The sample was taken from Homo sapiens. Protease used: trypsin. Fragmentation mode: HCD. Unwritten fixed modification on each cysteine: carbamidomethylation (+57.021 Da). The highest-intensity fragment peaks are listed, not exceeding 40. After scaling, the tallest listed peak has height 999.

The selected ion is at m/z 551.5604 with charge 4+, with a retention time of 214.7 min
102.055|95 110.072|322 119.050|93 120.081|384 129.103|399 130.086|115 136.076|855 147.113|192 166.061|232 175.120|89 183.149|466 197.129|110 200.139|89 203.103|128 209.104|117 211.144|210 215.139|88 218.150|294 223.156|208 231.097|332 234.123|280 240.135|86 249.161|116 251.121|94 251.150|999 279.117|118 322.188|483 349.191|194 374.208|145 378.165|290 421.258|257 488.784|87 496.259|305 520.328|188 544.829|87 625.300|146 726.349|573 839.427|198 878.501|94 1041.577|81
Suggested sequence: LHAVVTKEPIYIITEFMAK
Confidence in the match: confident
Elemental formula: C104H167N23O27S
Calculated monoisotopic mass: 2202.2122 Da
Explained intensity: 89%
Backbone bonds with an ion: 13 of 18
Protein match: Tyrosine-protein kinase HCK (HCK, P08631)
Protein positions: 320-338
Ions assigned:
immonium E 102.055
immonium H 110.072
immonium F 120.081
y1-H2O 129.103
y1-NH3 130.086
immonium Y 136.076
y1 147.113
internal PI-CO 183.149
internal IT-H2O 197.129
y2-H2O 200.139
internal TE-CO 203.103
internal HA 209.104
internal PI 211.144
internal IT 215.139
y2 218.150
a2 223.156
internal TE 231.097
internal FM-CO 251.121
b2 251.150
internal FM 279.117
b3 322.188
y3 349.191
internal PIY 374.208
internal TEF 378.165
b4 421.258
y4 496.259
b5 520.328
b10 2+ 544.829
y5 625.300
y6 726.349
y7 839.427
b8 878.501